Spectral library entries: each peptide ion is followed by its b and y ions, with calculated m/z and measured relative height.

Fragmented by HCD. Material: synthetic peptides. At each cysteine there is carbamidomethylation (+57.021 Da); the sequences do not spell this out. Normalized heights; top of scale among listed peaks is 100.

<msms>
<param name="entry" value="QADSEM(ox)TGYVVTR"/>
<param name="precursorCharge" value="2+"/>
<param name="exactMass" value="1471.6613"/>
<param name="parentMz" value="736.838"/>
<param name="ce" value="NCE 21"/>
<mass_to_charge>175.119 200.103 276.167 315.130 375.235 402.162 471.739 474.303 531.205 536.261 579.777 637.290 637.367 672.809 678.240 694.388 779.288 795.436 836.309 942.471 999.372 1071.514 1098.441 1158.546 1197.509 1273.573 1298.557 1344.610</mass_to_charge>
<rel_int>19.10 35.21 70.41 13.98 100.00 8.65 5.72 72.31 12.62 7.39 9.91 10.13 15.10 9.23 10.51 66.50 9.46 57.71 3.25 55.76 8.85 16.17 14.44 21.47 11.24 42.77 3.08 4.14</rel_int>
<ion>"y1" "b2" "y2" "b3" "y3" "b4" "y8^2" "y4" "b5" "y9^2" "y10^2" "y11^2" "y5" "y12^2" "b6" "y6" "b7" "y7" "b8" "y8" "b9" "y9" "b10" "y10" "b11" "y11" "b12" "y12"</ion>
</msms>

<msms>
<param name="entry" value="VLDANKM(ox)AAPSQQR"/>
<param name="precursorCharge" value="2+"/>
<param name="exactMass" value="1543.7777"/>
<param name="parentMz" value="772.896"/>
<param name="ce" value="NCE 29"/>
<mass_to_charge>175.119 303.178 328.187 573.788 609.306 615.321 666.820 686.358 757.395 904.431 930.471 1332.632</mass_to_charge>
<rel_int>7.79 9.27 10.63 7.34 22.64 100.00 29.81 25.24 43.92 38.77 21.79 8.04</rel_int>
<ion>"y1" "y2" "b3" "y10^2" "y11^2" "y5" "y12^2" "y6" "y7" "y8" "b9" "y12"</ion>
</msms>

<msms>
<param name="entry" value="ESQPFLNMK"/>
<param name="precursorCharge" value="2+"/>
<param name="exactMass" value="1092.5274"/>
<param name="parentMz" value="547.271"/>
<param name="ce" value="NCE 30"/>
<mass_to_charge>147.113 217.082 278.153 345.140 375.204 392.196 505.280 652.349 749.401 877.460 964.492</mass_to_charge>
<rel_int>13.17 2.01 4.57 2.33 23.77 15.82 16.81 13.73 100.00 1.84 0.66</rel_int>
<ion>"y1" "b2" "y2" "b3" "y6^2" "y3" "y4" "y5" "y6" "y7" "y8"</ion>
</msms>

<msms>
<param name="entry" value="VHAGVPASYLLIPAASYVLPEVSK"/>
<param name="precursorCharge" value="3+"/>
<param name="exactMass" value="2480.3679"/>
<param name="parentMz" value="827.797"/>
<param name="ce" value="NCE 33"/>
<mass_to_charge>147.113 234.145 333.213 365.193 464.262 498.269 554.811 559.309 561.314 611.353 630.845 632.352 672.393 687.387 695.398 771.461 934.524 995.531 1009.564 1021.556 1092.594 1108.615 1163.631 1221.699 1260.683 1373.767</mass_to_charge>
<rel_int>4.40 12.88 10.91 7.81 3.06 20.53 16.61 100.00 5.68 6.15 36.65 1.80 38.04 5.30 2.25 28.64 19.18 47.61 7.89 30.96 21.14 43.77 12.52 42.36 84.33 5.38</rel_int>
<ion>"y1" "y2" "y3" "b4" "b5" "b10^2" "b11^2" "y5" "b6" "b12^2" "y12^2" "b7" "y6" "y13^2" "b14^2" "y7" "y8" "b10" "y19^2" "y9" "y10" "b11" "y11" "b12" "y12" "y13"</ion>
</msms>